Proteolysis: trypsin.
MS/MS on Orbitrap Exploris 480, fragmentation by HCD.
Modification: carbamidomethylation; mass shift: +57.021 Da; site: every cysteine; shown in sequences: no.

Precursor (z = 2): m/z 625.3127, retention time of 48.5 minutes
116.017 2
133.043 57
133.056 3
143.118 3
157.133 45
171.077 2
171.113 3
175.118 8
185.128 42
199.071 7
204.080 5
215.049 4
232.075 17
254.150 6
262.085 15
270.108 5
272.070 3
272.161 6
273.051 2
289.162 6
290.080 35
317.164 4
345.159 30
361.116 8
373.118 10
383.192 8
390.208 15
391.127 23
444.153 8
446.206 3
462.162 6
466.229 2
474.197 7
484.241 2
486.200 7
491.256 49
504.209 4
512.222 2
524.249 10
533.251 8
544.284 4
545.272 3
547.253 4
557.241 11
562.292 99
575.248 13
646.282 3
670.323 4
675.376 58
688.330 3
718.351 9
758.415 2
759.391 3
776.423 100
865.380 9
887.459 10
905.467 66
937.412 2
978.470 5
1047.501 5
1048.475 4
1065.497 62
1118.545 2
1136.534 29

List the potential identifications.
IACETLATTNR (confidence 0.99)

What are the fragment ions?
C(cam) immonium = 133.04, a2 = 157.13, y1 = 175.12, b2 = 185.13, internal AC-CO = 204.08, internal AC = 232.08, internal CE-CO = 262.09, internal CE-H2O = 272.07, y2 = 289.16, internal CE = 290.08, a3 = 317.16, b3 = 345.16, internal ACE = 361.12, internal CET-H2O = 373.12, y3 = 390.21, internal CET = 391.13, a4 = 446.21, internal ACET = 462.16, b4 = 474.20, y4 = 491.26, internal CETL = 504.21, y9-H2O^2 = 524.25, y9^2 = 533.25, y5-H2O = 544.28, a5 = 547.25, b5-H2O = 557.24, y5 = 562.29, b5 = 575.25, b6-H2O = 670.32, y6 = 675.38, b6 = 688.33, y7-H2O = 758.42, y7-NH3 = 759.39, y7 = 776.42, y8-H2O = 887.46, y8 = 905.47, y9-NH3 = 1048.48, y9 = 1065.50, y10 = 1136.53

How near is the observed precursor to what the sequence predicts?
Theoretical m/z 625.3139; mass error -1.9 ppm.

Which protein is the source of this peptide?
Methionine adenosyltransferase (metK, Q1MMC2, Rhizobium johnstonii), residues 48 to 58; number of other genes with the same peptide: 12.